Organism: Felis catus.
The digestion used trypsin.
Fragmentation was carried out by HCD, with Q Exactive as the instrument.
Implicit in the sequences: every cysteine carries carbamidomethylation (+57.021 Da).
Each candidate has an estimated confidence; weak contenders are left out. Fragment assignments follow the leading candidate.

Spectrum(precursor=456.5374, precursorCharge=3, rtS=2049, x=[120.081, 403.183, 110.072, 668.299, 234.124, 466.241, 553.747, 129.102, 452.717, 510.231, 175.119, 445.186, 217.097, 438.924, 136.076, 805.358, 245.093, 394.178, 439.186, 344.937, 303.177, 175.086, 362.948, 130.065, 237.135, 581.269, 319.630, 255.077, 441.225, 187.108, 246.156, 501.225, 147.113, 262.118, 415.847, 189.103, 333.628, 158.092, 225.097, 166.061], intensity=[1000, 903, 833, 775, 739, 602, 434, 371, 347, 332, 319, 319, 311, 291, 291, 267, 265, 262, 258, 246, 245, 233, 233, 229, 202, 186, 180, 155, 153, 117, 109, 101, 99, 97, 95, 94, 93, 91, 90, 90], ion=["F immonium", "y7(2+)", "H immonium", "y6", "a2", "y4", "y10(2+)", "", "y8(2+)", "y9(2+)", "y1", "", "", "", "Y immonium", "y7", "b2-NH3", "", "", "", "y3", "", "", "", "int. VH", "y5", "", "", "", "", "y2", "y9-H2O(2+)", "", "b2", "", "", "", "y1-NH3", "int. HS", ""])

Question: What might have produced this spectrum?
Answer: NFSDVHSDYGAR
Confidence: confident
Competing matches: -

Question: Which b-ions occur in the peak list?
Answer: b2.

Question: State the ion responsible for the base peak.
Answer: The ion F immonium gives the peak at m/z 120.081; it corresponds to the immonium ion of phenylalanine.

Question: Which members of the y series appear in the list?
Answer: y1, y2, y3, y4, y5, y6, y7, y8, y9 and y10.